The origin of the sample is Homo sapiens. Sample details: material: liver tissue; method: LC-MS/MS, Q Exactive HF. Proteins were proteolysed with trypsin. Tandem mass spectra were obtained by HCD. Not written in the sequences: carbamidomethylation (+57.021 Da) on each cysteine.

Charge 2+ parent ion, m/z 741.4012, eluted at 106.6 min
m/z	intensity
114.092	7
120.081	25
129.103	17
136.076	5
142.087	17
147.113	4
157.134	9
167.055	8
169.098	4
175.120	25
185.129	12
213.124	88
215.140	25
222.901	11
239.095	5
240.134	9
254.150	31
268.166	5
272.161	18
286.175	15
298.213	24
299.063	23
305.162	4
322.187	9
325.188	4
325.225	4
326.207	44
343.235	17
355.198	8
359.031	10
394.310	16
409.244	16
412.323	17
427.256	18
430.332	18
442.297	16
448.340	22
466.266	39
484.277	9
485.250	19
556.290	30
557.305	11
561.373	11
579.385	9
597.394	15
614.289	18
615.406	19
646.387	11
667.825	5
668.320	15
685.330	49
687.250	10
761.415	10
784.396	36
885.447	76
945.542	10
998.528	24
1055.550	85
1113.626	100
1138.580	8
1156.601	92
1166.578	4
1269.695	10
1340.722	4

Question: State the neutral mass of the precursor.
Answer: 1480.788 Da, from (m/z − 1.00728) × 2.

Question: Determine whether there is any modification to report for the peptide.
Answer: Yes (acetylation on the N-terminus).

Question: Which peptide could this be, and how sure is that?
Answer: (+42.01)-VALTGLTVAEYFR (0.99)

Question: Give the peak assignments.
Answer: 1156.601 y10 | 213.124 b2 | 1055.550 y9 | 885.447 y7 | 685.330 y5 | 326.207 b3 | 466.266 b5-H2O | 784.396 y6 | 254.150 LTG-H2O internal | 175.120 y1 | 215.140 LT internal | 120.081 F immonium | 298.213 a3 | 998.528 y8 | 485.250 y3 | 272.161 LTG internal | 614.289 y4 | 427.256 b4 | 142.087 b1 | 409.244 b4-H2O | 286.175 ALT internal | 185.129 a2 | 1269.695 y11 | 484.277 b5 | 322.187 y2 | 1138.580 y10-H2O | 114.092 a1 | 268.166 ALT-H2O internal | 136.076 Y immonium | 305.162 y2-NH3 | 1340.722 y12

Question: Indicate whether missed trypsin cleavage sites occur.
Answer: None were missed.